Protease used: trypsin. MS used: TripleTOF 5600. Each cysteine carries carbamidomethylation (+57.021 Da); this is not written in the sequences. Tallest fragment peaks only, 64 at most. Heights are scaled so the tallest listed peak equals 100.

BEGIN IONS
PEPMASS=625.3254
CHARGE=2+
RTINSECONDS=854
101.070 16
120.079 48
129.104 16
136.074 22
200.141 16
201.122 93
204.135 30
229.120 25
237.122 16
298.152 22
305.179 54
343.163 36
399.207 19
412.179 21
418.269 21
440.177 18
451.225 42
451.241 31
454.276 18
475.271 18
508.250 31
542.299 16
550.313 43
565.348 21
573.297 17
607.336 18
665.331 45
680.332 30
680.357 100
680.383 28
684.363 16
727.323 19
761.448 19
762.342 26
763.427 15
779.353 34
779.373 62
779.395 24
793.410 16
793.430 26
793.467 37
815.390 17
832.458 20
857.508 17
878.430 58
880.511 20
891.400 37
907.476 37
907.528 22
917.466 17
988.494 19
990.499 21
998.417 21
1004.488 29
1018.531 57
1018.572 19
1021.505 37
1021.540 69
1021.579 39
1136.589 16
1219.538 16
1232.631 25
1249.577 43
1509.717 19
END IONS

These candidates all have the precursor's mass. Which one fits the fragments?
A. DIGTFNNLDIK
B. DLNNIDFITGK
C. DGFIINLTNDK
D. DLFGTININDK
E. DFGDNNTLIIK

B, sequence DLNNIDFITGK.

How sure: 0.99
Fragment annotation: 120.079 imm F, 129.104 y1-H2O, 201.122 a2, 204.135 y2, 229.120 b2, 305.179 y3, 343.163 b3, 418.269 y4, 440.177 b4-NH3, 680.357 y6, 793.430 y7, 907.476 y8, 1004.488 y9-NH3, 1021.540 y9